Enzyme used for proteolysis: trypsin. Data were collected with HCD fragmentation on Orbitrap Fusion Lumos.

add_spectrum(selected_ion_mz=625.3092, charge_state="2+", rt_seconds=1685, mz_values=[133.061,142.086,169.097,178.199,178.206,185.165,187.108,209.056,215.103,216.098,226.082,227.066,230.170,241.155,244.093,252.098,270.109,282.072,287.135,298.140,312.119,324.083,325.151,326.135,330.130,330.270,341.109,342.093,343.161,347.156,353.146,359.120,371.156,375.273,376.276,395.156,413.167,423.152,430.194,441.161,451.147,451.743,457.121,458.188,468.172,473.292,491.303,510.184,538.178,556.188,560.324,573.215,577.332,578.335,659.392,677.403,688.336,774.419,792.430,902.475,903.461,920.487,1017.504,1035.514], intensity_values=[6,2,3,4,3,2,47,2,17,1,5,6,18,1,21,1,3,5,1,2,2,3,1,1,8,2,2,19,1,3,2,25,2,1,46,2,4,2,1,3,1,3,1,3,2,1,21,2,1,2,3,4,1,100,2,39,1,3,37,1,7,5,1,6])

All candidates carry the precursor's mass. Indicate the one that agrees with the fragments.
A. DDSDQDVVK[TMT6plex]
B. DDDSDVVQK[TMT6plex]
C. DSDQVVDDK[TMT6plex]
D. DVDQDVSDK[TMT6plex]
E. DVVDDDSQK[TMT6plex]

D - DVDQDVSDK[TMT6plex].

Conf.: confident
Fragment ions: a2 187.108, b2 215.103, DQ-CO internal 216.098, cleaved tag 230.170, DQ internal 244.093, b3-H2O 312.119, b3 330.130, VDQ internal 343.161, DQD internal 359.120, y1 376.276, a4 430.194, b4-NH3 441.161, y6-H2O(2+) 451.743, b4 458.188, y2-H2O 473.292, y2 491.303, b5-NH3 556.188, y3-H2O 560.324, b5 573.215, y3 578.335, y4-H2O 659.392, y4 677.403, y5-H2O 774.419, y5 792.430, y6-H2O 902.475, y6-NH3 903.461, y6 920.487, y7-H2O 1017.504, y7 1035.514